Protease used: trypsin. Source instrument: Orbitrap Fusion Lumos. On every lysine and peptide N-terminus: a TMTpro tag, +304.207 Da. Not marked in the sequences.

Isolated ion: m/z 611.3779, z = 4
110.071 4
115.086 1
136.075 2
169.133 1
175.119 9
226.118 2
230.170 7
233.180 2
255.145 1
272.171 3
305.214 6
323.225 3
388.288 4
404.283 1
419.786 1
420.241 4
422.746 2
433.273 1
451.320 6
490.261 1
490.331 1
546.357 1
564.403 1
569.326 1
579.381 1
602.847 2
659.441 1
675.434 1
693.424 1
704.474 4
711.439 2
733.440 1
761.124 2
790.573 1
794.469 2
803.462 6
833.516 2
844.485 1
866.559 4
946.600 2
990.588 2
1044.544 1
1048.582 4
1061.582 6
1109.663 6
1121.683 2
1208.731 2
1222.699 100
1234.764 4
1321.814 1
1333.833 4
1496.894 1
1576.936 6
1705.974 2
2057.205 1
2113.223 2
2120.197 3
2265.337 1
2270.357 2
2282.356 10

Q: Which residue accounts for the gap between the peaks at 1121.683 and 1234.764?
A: They sit 113.081 apart, and that matches leucine or isoleucine (L/I) (residue mass 113.084).

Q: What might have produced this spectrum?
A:
1. KEPGTLVYIEKPR (confidence 99%)

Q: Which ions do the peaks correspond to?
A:
mz,ion
175.12,y1+
305.21,whole tag
1576.94,y11+
1109.66,y6+
1333.83,b7+
1234.76,b6+
866.56,b2+
704.47,y3+
272.17,y2+
946.60,y5+
136.08,imm. Y
1121.68,b5+
833.52,y4+
1208.73,y7+
1705.97,y12+
844.49,y12-H2O++
675.43,int(IEK)
569.33,y12+++
1496.89,b8+
255.15,y2-NH3+
1321.81,y8+